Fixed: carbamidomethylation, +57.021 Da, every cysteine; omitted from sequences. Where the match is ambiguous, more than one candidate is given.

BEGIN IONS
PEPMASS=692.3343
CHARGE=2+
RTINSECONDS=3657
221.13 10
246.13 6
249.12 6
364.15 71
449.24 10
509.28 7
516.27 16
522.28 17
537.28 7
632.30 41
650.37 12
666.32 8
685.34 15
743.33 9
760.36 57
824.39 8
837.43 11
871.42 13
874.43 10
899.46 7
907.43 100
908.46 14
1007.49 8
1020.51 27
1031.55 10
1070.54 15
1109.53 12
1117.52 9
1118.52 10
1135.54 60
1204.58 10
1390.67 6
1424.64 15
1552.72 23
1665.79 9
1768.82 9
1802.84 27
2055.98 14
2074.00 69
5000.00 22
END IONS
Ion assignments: {"907.43": "y7", "364.15": "b3", "1135.54": "y9", "760.36": "y6", "632.30": "y5", "1020.51": "y8", "1118.52": "y9-NH3", "221.13": "a2", "1117.52": "y9-H2O", "743.33": "y6-NH3", "249.12": "b2"}
Putative peptide: TFDIFQDENVR
Confidence in the match: firm, 99%
Could also be: n/a
Formula: C61H90N16O21
Theoretical neutral mass: 1382.6466 Da
Error: +5.3 ppm
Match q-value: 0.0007
Protein: Glutaredoxin domain-containing protein (EDS130_LOCUS15395, A0A814HLS9)
Protein positions: 291-301
Neutral mass: 1382.654 Da
Order taken from the database: T1-F2, D7-R11
Probable co-eluting peptide: GTLHQIAEDTHWYPFMK [z=3] - y4 522.28, b5 537.28, b6 650.37, y5 685.34, y6 871.42, y8 1109.53, y11 1424.64, b13 1552.72, y14 1802.84

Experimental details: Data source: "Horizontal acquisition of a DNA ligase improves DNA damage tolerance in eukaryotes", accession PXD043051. The sample was obtained from Adineta vaga. Conditions of this sample: material: whole animal soluble protein extract. Protease for the digest: trypsin. Acquisition instrument: timsTOF Pro.